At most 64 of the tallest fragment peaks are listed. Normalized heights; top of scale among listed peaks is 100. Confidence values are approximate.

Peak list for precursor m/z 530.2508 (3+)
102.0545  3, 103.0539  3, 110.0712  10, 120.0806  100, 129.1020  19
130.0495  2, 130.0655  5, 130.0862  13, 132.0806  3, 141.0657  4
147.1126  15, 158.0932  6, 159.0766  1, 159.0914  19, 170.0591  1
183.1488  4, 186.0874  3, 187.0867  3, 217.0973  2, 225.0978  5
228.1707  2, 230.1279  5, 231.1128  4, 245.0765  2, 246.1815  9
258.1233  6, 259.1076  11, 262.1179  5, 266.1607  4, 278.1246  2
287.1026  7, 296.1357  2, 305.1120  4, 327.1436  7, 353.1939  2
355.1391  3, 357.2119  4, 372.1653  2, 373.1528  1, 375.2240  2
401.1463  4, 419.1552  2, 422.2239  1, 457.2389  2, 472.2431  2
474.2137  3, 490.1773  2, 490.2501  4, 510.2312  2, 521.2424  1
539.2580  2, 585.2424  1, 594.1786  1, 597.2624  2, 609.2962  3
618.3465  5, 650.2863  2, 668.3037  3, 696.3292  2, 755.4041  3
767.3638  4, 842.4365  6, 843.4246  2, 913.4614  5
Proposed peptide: (fo)-EFNAWASHKDEVK
How sure: 0.80
Other candidates: something unlisted (confidence 0.20)
Precursor neutral mass: 1587.731 Da
Ions assigned:
102.0545  3 Imm-E, 103.0539  3 ?, 110.0712  10 Imm-H, 120.0806  100 Imm-F, 129.1020  19 y1-H2O
130.0495  2 a1, 130.0655  5 ?, 130.0862  13 y1-NH3, 132.0806  3 ?, 141.0657  4 internal-AS-H2O
147.1126  15 y1, 158.0932  6 internal-NA-CO, 159.0766  1 internal-AS, 159.0914  19 Imm-W, 170.0591  1 ?
183.1488  4 ?, 186.0874  3 internal-NA, 187.0867  3 ?, 217.0973  2 ?, 225.0978  5 internal-SH
228.1707  2 y2-H2O, 230.1279  5 internal-AW-CO, 231.1128  4 ?, 245.0765  2 internal-DE, 246.1815  9 y2
258.1233  6 internal-AW, 259.1076  11 ?, 262.1179  5 internal-FN, 266.1607  4 internal-HK, 278.1246  2 internal-ASH-H2O
287.1026  7 b2-H2O, 296.1357  2 internal-ASH, 305.1120  4 b2, 327.1436  7 ?, 353.1939  2 internal-SHK
355.1391  3 ?, 357.2119  4 y3-H2O, 372.1653  2 internal-NAW, 373.1528  1 ?, 375.2240  2 y3
401.1463  4 b3-H2O, 419.1552  2 b3, 422.2239  1 ?, 457.2389  2 y8²⁺, 472.2431  2 y4-H2O
474.2137  3 ?, 490.1773  2 ?, 490.2501  4 y4, 510.2312  2 internal-HKDE, 521.2424  1 ?
539.2580  2 ?, 585.2424  1 ?, 594.1786  1 ?, 597.2624  2 ?, 609.2962  3 ?
618.3465  5 y5, 650.2863  2 ?, 668.3037  3 ?, 696.3292  2 ?, 755.4041  3 y6
767.3638  4 ?, 842.4365  6 y7, 843.4246  2 ?, 913.4614  5 ?

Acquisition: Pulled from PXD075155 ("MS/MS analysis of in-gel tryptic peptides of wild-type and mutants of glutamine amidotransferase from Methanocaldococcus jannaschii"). The sample is from Methanocaldococcus jannaschii. Purified protein run on 12% SDS-PAGE, band cut out, reduced with DTT, in-gel trypsin digestion, C18 desalting; nanoLC (PepMap C18, 25 cm) Q Exactive HF, positive mode, data-dependent top-15 HCD MS/MS. The sample: material: purified recombinant glutamine amidotransferase, in-gel tryptic peptides; genotype: D110N substitution. For digestion, trypsin was used. The instrument in this experiment was Q Exactive HF.